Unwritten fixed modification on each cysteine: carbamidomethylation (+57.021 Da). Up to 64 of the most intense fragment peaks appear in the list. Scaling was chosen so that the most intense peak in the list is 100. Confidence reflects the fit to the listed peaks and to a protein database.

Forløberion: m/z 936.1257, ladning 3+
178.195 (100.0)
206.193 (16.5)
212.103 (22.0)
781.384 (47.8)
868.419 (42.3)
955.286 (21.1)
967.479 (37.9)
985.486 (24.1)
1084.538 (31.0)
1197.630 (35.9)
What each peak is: 781.384 is y7, 868.419 is y8, 967.479 is y9, 985.486 is b8, 1084.538 is b9, 1197.630 is b10
Assignment: KGNFYIFDVLDQDGNIVSPSEIQAH - probable
Error: -2.0 ppm
Backbone bonds with an ion: 6 of 24
Specificity: one end was not made by the enzyme

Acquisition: This one is from Homo sapiens. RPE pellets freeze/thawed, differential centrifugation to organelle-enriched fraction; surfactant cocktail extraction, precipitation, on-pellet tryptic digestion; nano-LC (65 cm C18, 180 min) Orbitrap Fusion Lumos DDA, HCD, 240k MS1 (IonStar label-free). The proteins had been digested by trypsin. The instrument was Orbitrap Fusion Lumos.